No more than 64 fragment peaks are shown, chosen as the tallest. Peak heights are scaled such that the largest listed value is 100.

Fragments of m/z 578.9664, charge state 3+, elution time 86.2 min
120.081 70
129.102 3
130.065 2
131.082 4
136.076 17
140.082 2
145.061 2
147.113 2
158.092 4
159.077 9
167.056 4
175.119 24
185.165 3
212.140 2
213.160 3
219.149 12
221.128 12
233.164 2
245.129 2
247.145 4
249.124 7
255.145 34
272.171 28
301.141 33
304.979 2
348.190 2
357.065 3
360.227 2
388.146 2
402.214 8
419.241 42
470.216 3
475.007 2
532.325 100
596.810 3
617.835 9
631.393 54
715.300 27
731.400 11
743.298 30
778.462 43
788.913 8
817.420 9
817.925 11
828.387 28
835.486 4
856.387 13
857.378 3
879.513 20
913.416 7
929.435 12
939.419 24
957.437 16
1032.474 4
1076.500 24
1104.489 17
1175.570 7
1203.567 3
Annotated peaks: none made
Proposed peptide: unknown
Measured neutral mass: 1733.877 Da

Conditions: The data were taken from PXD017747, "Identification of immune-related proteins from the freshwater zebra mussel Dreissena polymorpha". Biological source: Dreissena polymorpha. Enzyme used for proteolysis: trypsin. Measured on Q Exactive HF.